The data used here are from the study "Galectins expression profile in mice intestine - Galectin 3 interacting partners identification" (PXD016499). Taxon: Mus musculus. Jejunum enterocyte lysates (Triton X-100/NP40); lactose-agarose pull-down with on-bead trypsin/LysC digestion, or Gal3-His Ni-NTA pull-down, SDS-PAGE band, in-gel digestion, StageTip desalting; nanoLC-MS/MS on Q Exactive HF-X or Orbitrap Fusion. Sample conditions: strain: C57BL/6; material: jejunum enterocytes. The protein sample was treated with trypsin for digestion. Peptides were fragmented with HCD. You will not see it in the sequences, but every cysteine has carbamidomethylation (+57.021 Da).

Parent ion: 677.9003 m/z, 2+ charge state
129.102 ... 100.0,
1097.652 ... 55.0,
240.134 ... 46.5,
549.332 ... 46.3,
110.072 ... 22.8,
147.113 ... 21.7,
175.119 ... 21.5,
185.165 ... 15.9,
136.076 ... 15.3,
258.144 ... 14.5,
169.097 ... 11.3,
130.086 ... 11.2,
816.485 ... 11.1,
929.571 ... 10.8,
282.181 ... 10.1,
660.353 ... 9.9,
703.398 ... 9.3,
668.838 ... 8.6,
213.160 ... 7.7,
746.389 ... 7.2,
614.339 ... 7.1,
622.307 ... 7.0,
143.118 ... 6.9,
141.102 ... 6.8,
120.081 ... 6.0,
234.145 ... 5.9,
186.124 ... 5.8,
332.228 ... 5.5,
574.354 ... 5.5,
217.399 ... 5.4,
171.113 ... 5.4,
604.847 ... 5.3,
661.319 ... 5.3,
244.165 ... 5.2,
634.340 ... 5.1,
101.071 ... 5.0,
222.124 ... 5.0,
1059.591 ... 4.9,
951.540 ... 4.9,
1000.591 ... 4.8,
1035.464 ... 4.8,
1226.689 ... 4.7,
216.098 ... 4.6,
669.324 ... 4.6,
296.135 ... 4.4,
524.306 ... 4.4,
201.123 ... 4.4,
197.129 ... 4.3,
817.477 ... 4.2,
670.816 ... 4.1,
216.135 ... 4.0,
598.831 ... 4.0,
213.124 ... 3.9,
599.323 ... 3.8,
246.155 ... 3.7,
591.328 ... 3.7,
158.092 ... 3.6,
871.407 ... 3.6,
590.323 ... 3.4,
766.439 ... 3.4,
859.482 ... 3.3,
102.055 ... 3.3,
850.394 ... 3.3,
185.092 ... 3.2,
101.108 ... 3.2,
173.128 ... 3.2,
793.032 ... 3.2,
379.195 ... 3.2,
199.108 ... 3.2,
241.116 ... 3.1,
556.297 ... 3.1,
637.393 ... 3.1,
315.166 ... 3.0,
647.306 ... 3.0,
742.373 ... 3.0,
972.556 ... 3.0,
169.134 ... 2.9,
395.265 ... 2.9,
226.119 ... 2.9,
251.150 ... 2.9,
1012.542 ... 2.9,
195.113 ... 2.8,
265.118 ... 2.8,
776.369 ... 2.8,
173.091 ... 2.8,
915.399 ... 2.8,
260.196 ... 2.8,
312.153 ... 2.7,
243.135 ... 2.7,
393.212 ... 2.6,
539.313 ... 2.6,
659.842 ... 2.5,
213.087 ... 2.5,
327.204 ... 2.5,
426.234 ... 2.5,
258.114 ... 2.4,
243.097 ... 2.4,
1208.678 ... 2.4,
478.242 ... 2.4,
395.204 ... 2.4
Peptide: KEPALLELEGKK - 99%
Precursor mass error: -0.5 ppm
Share of listed intensity explained: 52%
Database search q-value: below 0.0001
Protein: Adenylyl cyclase-associated protein 1 (Cap1, P40124)
Residues: 316-327
Organism: Mus musculus
Neutral mass: 1353.786 Da
Residues whose order the peaks leave open: L8-E9, G10-K11
Labelled peaks: 129.10 [y_1-H2O] | 1097.65 [y_10] | 240.13 [b_2-H2O] | 549.33 [y_10++] | 147.11 [y_1] | 258.14 [b_2] | 130.09 [y_1-NH3] | 816.49 [y_7] | 929.57 [y_8] | 282.18 [int(PAL)] | 703.40 [y_6] | 332.23 [y_3] | 574.35 [y_5] | 604.85 [b_11++] | 1000.59 [y_9] | 1226.69 [y_11] | 524.31 [int(PALLE)] | 102.06 [immonium E] | 101.11 [a_1] | 241.12 [b_2-NH3] | 637.39 [int(PALLEL)] | 315.17 [int(EGK)] | 395.27 [int(PALL)] | 539.31 [b_5] | 327.20 [a_3] | 426.23 [b_4] | 1208.68 [b_11]
Probable co-eluting peptide: TGHSLLHTLYGR (2+), giving 175.12 [y_1] | 296.14 [b_3] | 395.20 [y_3] | 746.39 [b_7] | 859.48 [y_7] | 972.56 [y_8] | 1059.59 [y_9]